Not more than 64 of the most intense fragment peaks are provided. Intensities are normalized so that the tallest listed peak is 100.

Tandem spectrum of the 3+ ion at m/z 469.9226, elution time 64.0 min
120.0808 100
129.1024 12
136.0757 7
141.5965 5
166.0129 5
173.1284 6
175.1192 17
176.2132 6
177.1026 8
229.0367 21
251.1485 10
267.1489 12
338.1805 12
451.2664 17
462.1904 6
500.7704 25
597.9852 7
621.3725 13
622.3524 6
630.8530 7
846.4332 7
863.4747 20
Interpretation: FFLHNQGIIYR
Est. probability: 99%
Other candidates: none close
Calculated mass: 1406.7459 Da
Matched intensity: 73%
Fragment ions: 175.1192 (y1) | 338.1805 (y2) | 451.2664 (y3) | 621.3725 (y5) | 863.4747 (y7) | 500.7704 (y8^2) | 630.8530 (y10^2) | 267.1489 (a2) | 251.1485 (int LH) | 120.0808 (imm F) | 136.0757 (imm Y)

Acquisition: Derived from Homo sapiens. Experimental condition: material: frontal cortex; clinical group: Alzheimer's disease. Cleaved with trypsin. Data were collected with HCD fragmentation on Orbitrap Eclipse.